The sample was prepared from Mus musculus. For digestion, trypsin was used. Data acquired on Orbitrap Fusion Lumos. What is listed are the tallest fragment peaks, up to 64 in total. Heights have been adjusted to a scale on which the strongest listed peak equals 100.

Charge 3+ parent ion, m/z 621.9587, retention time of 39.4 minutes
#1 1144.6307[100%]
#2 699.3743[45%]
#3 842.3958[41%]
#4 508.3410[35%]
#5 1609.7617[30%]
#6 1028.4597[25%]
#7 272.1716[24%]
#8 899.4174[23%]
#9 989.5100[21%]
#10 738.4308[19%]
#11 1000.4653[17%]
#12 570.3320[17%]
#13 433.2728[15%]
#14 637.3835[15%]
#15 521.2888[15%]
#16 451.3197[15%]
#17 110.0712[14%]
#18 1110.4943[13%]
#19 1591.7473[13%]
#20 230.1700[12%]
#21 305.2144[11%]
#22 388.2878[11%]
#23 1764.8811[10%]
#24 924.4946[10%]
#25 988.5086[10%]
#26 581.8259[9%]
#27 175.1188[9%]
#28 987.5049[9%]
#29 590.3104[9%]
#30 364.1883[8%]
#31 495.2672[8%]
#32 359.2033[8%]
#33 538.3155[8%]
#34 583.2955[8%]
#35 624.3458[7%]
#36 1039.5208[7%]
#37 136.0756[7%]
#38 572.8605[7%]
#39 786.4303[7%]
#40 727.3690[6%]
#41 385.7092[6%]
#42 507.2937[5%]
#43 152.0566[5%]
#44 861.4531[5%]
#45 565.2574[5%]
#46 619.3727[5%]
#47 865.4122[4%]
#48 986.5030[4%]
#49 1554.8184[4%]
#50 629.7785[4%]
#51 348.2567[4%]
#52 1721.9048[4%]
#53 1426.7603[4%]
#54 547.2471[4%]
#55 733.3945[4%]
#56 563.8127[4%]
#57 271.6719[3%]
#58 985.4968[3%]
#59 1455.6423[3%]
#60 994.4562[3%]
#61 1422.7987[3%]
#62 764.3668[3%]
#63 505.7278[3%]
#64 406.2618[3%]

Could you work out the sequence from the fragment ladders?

The uncharged mass of the precursor at m/z 621.9587 (3+) is 1862.854 Da.

Start at 19.018 (water plus a proton) and follow the y series from the C-terminus:
y1 451.3197: +432.3019 = K(+304.21)
y2 508.3410: +57.0213 = G
y3 637.3835: +129.0425 = E
y4 738.4308: +101.0473 = T
y? 924.4946: +186.0638 = possibly W, or A + D, or E + G (order not shown)
y? 1039.5208: +115.0262 = D
Interval from the last y ion to the full peptide (MH+): 824.34 = an unassigned stretch

b ladder, read from the N-terminal end, beginning with a proton (1.007):
b1 406.2618: +405.2545 = T with the terminal +304.21
b2 521.2888: +115.0270 = D

Across the two ladders, b 521.2888 to the complement of y 1039.5208: 304.06 = an unassigned stretch

What the steps support is (tmtpro)-TD{304.06}D{186.0638}TEGK(tmtpro); they leave the rest open.

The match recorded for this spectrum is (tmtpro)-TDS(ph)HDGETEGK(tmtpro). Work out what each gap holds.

- S(ph)H: calculated 304.057, observed 304.06
- GE: calculated 186.064, observed 186.0638
Whole peptide: calculated 1862.854 Da, measured 1862.854.

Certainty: confident, 99%
Peak identities: {"451.3197": "y1", "508.3410": "y2", "637.3835": "y3", "738.4308": "y4", "924.4946": "y6", "1039.5208": "y7", "406.2618": "b1", "521.2888": "b2", "619.3727": "y3-H2O", "590.3104": "b3-H3PO4", "727.3690": "b4-H3PO4", "364.1883": "b4-H3PO4 2+", "842.3958": "b5-H3PO4", "899.4174": "b6-H3PO4", "1028.4597": "b7-H3PO4", "565.2574": "b8-H3PO4 2+", "629.7785": "b9-H3PO4 2+", "110.0712": "imm. H", "305.2144": "cleaved tag"}